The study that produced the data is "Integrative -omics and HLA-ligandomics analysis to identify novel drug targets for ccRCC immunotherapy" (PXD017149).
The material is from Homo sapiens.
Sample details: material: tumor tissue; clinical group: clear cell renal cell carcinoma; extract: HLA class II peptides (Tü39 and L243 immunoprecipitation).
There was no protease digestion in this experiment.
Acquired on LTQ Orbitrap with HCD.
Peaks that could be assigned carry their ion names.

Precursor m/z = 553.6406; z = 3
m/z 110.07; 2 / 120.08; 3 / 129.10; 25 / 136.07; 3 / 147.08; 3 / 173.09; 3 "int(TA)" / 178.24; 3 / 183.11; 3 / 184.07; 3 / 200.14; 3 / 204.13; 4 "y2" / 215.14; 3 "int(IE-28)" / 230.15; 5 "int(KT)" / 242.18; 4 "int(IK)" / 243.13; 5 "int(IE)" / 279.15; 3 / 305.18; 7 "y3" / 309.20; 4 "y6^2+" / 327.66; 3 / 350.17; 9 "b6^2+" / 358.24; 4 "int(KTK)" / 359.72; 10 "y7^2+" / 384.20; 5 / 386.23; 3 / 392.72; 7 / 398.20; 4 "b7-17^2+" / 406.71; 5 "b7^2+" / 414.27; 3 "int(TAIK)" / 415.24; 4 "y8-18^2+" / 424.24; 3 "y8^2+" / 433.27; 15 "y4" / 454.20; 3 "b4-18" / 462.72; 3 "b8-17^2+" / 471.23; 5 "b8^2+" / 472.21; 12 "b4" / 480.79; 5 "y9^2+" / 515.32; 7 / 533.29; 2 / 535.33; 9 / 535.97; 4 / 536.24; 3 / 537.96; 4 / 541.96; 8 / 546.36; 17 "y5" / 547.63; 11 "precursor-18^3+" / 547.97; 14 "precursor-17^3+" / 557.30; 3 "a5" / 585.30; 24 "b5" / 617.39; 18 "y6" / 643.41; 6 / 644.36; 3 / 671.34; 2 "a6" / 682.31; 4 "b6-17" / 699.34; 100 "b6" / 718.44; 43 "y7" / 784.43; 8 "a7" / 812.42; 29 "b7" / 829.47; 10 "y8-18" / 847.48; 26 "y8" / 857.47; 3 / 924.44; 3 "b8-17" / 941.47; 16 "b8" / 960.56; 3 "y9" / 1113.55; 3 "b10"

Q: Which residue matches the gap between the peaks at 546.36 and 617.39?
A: That is a gap of 71.03, so it matches alanine (A) (residue mass 71.04).

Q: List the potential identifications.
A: {"ERDALNIETAIKTKG": "confident"}

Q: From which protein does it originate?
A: Annexin A2 (ANXA2, P07355), residues 36 to 50; it is shared, with other genes numbering 1.